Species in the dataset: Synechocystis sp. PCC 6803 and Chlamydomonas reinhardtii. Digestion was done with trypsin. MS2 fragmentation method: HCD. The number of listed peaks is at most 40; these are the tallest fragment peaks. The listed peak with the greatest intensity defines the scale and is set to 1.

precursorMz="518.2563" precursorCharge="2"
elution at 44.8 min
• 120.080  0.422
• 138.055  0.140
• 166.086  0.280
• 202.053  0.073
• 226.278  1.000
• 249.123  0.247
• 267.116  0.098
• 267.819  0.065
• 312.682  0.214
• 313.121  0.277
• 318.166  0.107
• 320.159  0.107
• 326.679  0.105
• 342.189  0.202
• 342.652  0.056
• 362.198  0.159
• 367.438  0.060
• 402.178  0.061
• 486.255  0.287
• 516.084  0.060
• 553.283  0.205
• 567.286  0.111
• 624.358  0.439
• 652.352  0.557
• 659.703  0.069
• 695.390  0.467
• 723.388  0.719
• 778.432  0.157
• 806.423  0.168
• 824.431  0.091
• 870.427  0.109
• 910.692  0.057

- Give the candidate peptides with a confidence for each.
  ANRPNVAM[Oxidation]F
How sure: high
Lower-ranked matches: none

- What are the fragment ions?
  y1 at 166.086; y2 at 313.121; b3 at 342.189; b5 at 553.283; b6 at 652.352; b6++ at 326.679; b7 at 723.388; b7++ at 362.198; b8 at 870.427; y2-CH4SO at 249.123; y3-CH4SO at 320.159; b6-NH3++ at 318.166; b8-CH4SO at 806.423; a6 at 624.358; a7 at 695.390; precursor-CH4SO++ at 486.255; imm(F) at 120.080